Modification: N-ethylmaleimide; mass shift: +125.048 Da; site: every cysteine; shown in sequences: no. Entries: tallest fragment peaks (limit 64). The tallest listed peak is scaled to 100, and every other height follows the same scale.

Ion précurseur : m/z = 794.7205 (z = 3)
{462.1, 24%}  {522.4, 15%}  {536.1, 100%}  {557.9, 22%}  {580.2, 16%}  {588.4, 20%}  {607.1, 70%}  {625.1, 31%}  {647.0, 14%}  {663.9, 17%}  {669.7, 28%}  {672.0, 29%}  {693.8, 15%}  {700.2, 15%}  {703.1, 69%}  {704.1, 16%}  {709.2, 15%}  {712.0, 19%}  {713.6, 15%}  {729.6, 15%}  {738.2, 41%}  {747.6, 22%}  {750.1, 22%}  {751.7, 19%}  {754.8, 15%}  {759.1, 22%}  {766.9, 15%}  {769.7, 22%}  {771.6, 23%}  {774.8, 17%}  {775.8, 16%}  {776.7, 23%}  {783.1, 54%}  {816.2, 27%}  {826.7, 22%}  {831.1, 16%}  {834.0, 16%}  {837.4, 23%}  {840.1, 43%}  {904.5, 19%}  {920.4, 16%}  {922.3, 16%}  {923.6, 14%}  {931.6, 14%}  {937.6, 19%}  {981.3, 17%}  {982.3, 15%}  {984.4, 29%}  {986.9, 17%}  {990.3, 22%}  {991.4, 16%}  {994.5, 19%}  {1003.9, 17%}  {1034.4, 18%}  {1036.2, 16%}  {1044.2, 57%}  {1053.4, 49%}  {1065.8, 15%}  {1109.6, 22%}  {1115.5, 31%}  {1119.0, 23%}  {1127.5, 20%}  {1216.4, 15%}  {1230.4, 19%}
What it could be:
1. EAGGFIHLINSGAACLDANGQAK: secure
Error: -1.6 ppm
Cleavages seen: 8 of 22
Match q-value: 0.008
Order taken from the database: E1-F5, L8-A13, D17-N19, G20-K23
What each peak is:
  703.1 y7
  816.2 y8
  1044.2 y9
  1115.5 y10
  904.5 y17^2
  462.1 b5
  712.0 b7
  669.7 b14^2
  840.1 b16^2
  990.3 b19^2
  625.1 b13-18^2
  1034.4 y19^2 or b10-18
  704.1 y7 13C

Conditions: The proteins underwent trypsin digestion. The fragmentation method was CID, and the measurements were made on Orbitrap Fusion Lumos. Expect fragment mass errors of up to 0.5 m/z.